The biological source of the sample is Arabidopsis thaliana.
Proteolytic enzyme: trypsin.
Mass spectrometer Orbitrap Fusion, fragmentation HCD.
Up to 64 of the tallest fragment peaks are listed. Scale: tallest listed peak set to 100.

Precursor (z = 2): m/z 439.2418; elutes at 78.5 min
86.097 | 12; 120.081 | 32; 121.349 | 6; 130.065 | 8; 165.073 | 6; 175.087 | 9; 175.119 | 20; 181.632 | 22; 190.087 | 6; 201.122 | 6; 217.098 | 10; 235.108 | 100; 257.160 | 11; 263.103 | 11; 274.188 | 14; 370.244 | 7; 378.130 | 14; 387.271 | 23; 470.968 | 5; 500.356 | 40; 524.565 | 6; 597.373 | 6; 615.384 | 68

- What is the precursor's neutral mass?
  Neutral mass: 876.469 Da; formula: (m/z − 1.00728) × 2.

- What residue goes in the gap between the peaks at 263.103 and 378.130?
  Gap: 115.027 | Match: aspartate (D) | Residue mass: 115.027

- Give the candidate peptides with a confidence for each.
  - DFDLIVR, very strong, 99%

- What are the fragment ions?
  86.10 imm. L/I, 120.08 imm. F, 175.12 y1, 235.11 a2, 257.16 y2-NH3, 263.10 b2, 274.19 y2, 370.24 y3-NH3, 378.13 b3, 387.27 y3, 500.36 y4, 597.37 y5-H2O, 615.38 y5

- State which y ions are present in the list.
  y1, y2, y3, y4 and y5.

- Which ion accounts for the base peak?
  You are looking at a2 at m/z 235.108, which corresponds to the first 2 residues (DF), charge 1+, minus CO.